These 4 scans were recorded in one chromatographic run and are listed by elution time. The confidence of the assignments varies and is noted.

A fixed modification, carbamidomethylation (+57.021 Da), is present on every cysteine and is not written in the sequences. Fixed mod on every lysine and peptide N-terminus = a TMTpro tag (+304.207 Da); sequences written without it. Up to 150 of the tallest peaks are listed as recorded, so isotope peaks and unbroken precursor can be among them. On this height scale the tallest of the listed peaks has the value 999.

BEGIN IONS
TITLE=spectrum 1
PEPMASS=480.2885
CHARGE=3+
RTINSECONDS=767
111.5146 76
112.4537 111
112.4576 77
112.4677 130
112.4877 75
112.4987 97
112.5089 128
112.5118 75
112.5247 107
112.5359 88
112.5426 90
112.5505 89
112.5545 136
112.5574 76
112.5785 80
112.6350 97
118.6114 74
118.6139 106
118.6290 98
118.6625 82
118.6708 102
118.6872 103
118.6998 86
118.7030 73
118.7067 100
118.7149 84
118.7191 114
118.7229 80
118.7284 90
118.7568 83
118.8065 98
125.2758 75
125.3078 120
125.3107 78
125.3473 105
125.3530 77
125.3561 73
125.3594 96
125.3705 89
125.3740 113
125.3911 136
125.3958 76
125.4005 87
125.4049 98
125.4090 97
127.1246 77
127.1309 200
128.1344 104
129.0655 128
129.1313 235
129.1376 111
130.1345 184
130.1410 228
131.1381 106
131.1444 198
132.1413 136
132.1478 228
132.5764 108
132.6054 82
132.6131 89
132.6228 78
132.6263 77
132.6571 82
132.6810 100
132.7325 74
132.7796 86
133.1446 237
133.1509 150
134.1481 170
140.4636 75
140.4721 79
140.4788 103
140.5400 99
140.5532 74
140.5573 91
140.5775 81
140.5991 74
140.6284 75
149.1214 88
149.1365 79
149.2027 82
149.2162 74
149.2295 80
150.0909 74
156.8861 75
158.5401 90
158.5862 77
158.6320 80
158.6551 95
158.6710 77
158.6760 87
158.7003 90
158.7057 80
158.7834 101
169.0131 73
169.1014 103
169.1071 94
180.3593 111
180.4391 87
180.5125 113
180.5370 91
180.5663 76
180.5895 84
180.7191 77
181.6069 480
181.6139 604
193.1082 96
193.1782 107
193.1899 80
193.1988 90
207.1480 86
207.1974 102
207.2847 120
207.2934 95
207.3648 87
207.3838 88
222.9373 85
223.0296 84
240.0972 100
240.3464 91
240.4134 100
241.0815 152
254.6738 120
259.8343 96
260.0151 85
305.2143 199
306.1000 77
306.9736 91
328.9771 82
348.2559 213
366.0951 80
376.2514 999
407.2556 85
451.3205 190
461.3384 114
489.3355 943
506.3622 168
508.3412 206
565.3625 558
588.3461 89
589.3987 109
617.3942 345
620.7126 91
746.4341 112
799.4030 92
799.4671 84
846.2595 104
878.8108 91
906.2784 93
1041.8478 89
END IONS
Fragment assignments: 127.1246 tag reporter, 127.1309 tag reporter, 128.1344 tag reporter, 129.1313 tag reporter, 129.1376 tag reporter, 130.1345 tag reporter, 130.1410 tag reporter, 131.1381 tag reporter, 131.1444 tag reporter, 132.1413 tag reporter, 132.1478 tag reporter, 133.1446 tag reporter, 133.1509 tag reporter, 134.1481 tag reporter, 254.6738 y2 2+, 305.2143 intact tag, 348.2559 a1, 376.2514 b1, 451.3205 y1, 461.3384 a2, 489.3355 b2, 508.3412 y2, 565.3625 y3, 589.3987 a3, 617.3942 b3, 746.4341 b4
Rank 1: ALQEQGGK
Confidence in the match: high
Other candidates: none close
Explained intensity: 35%; Protein's organism: Homo sapiens; Neutral mass: 1437.844 Da

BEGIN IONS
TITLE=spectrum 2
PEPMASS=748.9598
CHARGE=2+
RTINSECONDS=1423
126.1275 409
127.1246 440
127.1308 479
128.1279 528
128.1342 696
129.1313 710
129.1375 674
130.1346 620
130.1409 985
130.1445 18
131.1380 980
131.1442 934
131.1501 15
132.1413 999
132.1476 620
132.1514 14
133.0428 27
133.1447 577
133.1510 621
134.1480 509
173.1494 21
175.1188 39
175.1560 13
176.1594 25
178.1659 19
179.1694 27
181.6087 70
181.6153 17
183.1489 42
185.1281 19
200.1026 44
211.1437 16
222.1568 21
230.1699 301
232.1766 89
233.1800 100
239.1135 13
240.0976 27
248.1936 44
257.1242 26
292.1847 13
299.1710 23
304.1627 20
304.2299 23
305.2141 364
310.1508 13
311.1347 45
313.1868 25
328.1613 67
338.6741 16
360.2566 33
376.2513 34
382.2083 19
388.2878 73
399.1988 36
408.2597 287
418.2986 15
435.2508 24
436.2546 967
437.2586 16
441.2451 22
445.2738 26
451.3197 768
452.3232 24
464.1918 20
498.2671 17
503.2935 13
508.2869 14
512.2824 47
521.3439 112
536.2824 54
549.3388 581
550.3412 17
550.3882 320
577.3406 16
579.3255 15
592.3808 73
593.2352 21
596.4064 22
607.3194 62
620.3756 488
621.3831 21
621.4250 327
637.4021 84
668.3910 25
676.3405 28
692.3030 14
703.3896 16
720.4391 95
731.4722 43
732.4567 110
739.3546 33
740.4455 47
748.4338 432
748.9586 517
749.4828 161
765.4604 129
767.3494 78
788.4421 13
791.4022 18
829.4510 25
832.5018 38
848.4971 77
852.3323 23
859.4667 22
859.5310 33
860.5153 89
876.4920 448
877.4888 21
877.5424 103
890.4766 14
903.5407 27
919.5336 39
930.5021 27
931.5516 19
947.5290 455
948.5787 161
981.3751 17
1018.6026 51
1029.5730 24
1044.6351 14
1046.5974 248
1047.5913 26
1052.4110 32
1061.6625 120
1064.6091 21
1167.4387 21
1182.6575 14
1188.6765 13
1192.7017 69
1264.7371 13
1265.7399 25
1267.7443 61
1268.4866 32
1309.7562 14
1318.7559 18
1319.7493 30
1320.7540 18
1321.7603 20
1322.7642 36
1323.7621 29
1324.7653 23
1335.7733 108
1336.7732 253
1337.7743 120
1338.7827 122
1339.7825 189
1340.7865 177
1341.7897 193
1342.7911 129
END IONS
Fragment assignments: 126.1275 tag reporter, 127.1246 tag reporter, 127.1308 tag reporter, 128.1279 tag reporter, 128.1342 tag reporter, 129.1313 tag reporter, 129.1375 tag reporter, 130.1346 tag reporter, 130.1409 tag reporter, 130.1445 tag reporter, 131.1380 tag reporter, 131.1442 tag reporter, 131.1501 tag reporter, 132.1413 tag reporter, 132.1476 tag reporter, 132.1514 tag reporter, 133.1447 tag reporter, 133.1510 tag reporter, 134.1480 tag reporter, 185.1281 internal LA, 200.1026 internal AQ, 257.1242 internal QQ, 299.1710 internal QAV, 305.2141 intact tag, 313.1868 internal LAQ, 328.1613 internal AQQ, 399.1988 internal AQQA, 408.2597 a1, 436.2546 b1, 437.2586 b1 iso1, 441.2451 internal LAQQ, 451.3197 y1, 452.3232 y1 iso1, 521.3439 a2, 549.3388 b2, 550.3412 b2 iso1, 550.3882 y2, 592.3808 a3, 620.3756 b3, 621.3831 b3 iso1, 621.4250 y3, 731.4722 y4-H2O, 732.4567 y4-NH3, 740.4455 p-NH3 2+, 748.9586 p 2+, 848.4971 a5, 859.4667 b5-NH3, 860.5153 y5-NH3, 876.4920 b5, 877.4888 b5 iso1, 877.5424 y5, 919.5336 a6, 930.5021 b6-NH3, 931.5516 y6-NH3, 947.5290 b6, 948.5787 y6, 1018.6026 a7, 1029.5730 b7-NH3, 1044.6351 y7-NH3, 1046.5974 b7, 1061.6625 y7
Rank 1: MLAQQAVK
Confidence in the match: high
Other candidates: none close
Explained intensity: 79%; Protein's organism: Homo sapiens; Neutral mass: 1495.905 Da

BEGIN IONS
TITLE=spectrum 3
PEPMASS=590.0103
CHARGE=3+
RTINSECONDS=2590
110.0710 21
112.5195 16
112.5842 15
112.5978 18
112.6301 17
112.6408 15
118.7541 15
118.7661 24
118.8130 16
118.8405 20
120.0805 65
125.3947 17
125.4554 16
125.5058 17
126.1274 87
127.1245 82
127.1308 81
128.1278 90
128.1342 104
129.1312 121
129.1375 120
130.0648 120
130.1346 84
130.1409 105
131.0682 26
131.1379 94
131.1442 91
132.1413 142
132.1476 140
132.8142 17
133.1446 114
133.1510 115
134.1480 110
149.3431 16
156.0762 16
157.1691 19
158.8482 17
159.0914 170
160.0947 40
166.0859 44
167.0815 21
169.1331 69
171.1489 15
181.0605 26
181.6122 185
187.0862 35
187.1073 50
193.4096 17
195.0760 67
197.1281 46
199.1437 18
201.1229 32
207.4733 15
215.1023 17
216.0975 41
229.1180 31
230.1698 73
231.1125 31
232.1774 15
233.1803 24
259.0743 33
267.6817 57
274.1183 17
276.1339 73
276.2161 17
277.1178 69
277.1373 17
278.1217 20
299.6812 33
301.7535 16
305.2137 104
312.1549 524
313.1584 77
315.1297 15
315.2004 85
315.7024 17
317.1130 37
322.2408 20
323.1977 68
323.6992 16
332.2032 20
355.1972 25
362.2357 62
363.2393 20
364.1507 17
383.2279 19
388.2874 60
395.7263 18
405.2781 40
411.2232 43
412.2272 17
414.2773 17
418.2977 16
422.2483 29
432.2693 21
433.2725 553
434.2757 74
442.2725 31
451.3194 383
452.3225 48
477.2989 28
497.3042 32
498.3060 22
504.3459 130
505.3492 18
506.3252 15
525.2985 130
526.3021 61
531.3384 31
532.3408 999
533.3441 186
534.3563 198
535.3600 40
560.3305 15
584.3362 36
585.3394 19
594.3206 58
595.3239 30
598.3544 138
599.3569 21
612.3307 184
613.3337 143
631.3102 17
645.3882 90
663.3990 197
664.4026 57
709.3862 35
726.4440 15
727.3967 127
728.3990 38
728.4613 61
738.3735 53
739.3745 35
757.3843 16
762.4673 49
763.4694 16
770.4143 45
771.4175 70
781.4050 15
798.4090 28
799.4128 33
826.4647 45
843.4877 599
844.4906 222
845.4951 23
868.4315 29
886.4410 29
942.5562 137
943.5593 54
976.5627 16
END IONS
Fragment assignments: 126.1274 tag reporter, 127.1245 tag reporter, 127.1308 tag reporter, 128.1278 tag reporter, 128.1342 tag reporter, 129.1312 tag reporter, 129.1375 tag reporter, 130.1346 tag reporter, 130.1409 tag reporter, 131.1379 tag reporter, 131.1442 tag reporter, 132.1413 tag reporter, 132.1476 tag reporter, 133.1446 tag reporter, 133.1510 tag reporter, 134.1480 tag reporter, 169.1331 internal VP-CO, 171.1489 internal VV-CO, 187.1073 internal VD-CO, 197.1281 internal VP, 199.1437 internal VV, 201.1229 internal VE-CO, 215.1023 internal VD, 229.1180 internal VE, 267.6817 y2-CH4SO 2+, 299.6812 y2 2+, 305.2137 intact tag, 312.1549 internal PVD, 313.1584 internal PVD iso1, 355.1972 y3-H2O 2+, 405.2781 a1, 411.2232 internal VPVD, 412.2272 internal VPVD iso1, 433.2725 b1, 434.2757 b1 iso1, 451.3194 y1, 452.3225 y1 iso1, 504.3459 a2, 505.3492 a2 iso1, 532.3408 b2, 533.3441 b2 iso1, 534.3563 y2-CH4SO, 535.3600 y2-CH4SO iso1, 584.3362 p-NH3 3+, 598.3544 y2, 599.3569 y2 iso1, 663.3990 y3-CH4SO, 664.4026 y3-CH4SO iso1, 709.3862 y3-H2O, 727.3967 y3, 728.3990 y3 iso1, 728.4613 b4, 762.4673 y4-CH4SO, 763.4694 y4-CH4SO iso1, 826.4647 y4, 843.4877 b5, 844.4906 b5 iso1, 845.4951 b5 iso2, 942.5562 b6, 943.5593 b6 iso1, 976.5627 y6-CH4SO
Rank 1: QVPVDVVEM[Oxidation]K
Confidence in the match: high
Other candidates: none close
Explained intensity: 68%; Protein's organism: Homo sapiens; Neutral mass: 1767.009 Da

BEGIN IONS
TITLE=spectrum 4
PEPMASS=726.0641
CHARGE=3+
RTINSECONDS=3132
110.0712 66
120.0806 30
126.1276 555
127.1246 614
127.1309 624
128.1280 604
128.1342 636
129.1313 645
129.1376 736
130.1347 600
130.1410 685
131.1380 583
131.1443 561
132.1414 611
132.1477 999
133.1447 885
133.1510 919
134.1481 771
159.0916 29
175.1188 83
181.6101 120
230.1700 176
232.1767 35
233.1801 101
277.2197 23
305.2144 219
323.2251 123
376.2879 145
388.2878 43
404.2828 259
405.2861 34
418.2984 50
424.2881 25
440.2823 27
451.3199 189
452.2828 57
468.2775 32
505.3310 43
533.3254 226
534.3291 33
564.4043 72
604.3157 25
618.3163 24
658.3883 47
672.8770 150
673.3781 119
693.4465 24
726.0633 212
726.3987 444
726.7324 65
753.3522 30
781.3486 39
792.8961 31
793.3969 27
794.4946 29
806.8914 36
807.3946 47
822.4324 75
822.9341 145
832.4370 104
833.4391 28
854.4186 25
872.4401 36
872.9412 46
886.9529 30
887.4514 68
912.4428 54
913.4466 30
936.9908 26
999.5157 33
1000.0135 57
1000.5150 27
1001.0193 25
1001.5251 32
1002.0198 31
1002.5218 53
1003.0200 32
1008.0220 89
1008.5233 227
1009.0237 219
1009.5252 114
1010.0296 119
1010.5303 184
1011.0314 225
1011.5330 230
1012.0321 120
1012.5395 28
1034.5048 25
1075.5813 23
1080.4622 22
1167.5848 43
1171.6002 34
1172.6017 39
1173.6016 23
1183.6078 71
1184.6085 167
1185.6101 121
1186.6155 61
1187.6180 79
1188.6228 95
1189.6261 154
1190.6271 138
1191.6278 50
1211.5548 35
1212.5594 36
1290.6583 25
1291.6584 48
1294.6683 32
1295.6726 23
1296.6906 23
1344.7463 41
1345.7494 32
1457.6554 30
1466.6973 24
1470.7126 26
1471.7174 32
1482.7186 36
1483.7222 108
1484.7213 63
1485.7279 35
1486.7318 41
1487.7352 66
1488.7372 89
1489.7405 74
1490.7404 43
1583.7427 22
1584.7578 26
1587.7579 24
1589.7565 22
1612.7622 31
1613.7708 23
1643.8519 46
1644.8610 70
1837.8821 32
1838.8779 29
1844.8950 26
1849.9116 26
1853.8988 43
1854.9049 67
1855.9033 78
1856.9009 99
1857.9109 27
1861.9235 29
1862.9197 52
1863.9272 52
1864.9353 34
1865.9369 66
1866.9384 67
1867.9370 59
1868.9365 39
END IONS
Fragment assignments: 126.1276 tag reporter, 127.1246 tag reporter, 127.1309 tag reporter, 128.1280 tag reporter, 128.1342 tag reporter, 129.1313 tag reporter, 129.1376 tag reporter, 130.1347 tag reporter, 130.1410 tag reporter, 131.1380 tag reporter, 131.1443 tag reporter, 132.1414 tag reporter, 132.1477 tag reporter, 133.1447 tag reporter, 133.1510 tag reporter, 134.1481 tag reporter, 305.2144 intact tag, 418.2984 b1, 451.3199 y1, 564.4043 y2, 693.4465 y3, 726.0633 p 3+, 726.3987 p 3+ iso1, 726.7324 p 3+ iso2, 822.9341 y11 2+, 1008.5233 b6-H2O, 1009.5252 b6-H2O iso1, 1466.6973 b10-NH3, 1483.7222 b10, 1484.7213 b10 iso1, 1485.7279 b10 iso2, 1486.7318 b10 iso3, 1612.7622 b11, 1613.7708 b11 iso1, 1644.8610 y11
Rank 1: INEMYASLQEELK
Confidence in the match: very low
Other candidates: none close
Neutral mass: 2175.170 Da

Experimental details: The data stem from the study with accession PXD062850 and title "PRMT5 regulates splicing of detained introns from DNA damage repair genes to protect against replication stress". Sample from Homo sapiens. Conditions of this sample: material: Merkel cell carcinoma cells. Proteolytic enzyme: trypsin. Acquisition: HCD on Orbitrap Eclipse.